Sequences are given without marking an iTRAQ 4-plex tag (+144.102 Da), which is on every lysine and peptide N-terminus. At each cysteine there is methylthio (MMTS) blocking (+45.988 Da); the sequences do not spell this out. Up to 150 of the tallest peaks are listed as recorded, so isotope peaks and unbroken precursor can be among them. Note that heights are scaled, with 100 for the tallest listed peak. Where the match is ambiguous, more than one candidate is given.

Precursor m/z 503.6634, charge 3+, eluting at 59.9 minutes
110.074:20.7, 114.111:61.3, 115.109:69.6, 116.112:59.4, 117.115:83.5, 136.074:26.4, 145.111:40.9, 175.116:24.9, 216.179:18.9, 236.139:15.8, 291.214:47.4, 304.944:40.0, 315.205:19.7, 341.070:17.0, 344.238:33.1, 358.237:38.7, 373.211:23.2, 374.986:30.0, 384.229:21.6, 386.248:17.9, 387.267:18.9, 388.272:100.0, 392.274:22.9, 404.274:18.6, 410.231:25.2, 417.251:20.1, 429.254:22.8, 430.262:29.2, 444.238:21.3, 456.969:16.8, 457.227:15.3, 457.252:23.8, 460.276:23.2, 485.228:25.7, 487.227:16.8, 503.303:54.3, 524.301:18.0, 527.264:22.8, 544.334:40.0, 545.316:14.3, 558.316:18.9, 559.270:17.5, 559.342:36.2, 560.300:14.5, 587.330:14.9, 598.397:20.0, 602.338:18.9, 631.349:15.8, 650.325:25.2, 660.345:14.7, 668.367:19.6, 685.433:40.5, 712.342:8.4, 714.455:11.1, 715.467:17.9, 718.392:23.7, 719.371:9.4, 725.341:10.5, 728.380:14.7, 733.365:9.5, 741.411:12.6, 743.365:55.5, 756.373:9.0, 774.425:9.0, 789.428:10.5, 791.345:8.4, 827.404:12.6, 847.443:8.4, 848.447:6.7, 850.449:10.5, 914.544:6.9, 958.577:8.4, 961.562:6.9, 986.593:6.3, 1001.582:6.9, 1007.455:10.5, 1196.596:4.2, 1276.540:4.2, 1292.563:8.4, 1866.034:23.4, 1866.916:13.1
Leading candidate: VAKQPVPLPK
Confidence: 90%
Calculated mass: 1507.9816 Da
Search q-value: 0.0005
Species: Acidithiobacillus ferrooxidans
Precursor neutral mass: 1507.968 Da
Residues whose order the peaks leave open: V1-Q4, P5-V6, P7-P9
Interpreted peaks: 291.214 -> y1+, 598.397 -> y4+, 715.467 -> b4+, 358.237 -> b4++, 216.179 -> a1+, 114.111 -> reporter ion, 115.109 -> reporter ion, 116.112 -> reporter ion, 117.115 -> reporter ion

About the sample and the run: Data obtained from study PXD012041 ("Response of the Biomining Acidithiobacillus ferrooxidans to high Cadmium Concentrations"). The sample comes from Acidithiobacillus ferrooxidans ATCC 53993. The digestion used trypsin. For these measurements the instrument was TripleTOF 5600.